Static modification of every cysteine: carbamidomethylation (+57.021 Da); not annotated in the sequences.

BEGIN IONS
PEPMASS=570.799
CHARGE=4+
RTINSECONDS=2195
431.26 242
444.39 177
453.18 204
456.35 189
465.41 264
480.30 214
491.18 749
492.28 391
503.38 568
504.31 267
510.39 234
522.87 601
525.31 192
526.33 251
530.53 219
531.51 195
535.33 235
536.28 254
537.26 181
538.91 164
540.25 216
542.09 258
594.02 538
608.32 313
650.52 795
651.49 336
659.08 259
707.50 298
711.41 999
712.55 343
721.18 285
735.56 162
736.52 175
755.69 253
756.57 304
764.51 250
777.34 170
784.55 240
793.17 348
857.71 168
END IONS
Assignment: KATITKDDTVLLNGGGESSM(+15.99)VK 90%
Formula: C95H166N26O36S
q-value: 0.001
Order not fixed by the main ion series: K1-L11, S19-K22
Ions assigned: 480.30 (y4) | 594.02 (b11(2+)) | 650.52 (b12(2+)) | 707.50 (b13(2+)) | 764.51 (b15(2+)) | 793.17 (b16(2+)) | 857.71 (b17(2+)) | 491.18 (b14(3+) or y10(2+))

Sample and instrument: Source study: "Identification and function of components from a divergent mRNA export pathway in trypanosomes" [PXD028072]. The sample is from Trypanosoma cruzi Dm28c. Proteolysis: trypsin. Tandem mass spectra were obtained on LTQ Orbitrap XL ETD. Fragment masses are of low resolution, good to about 0.5 m/z.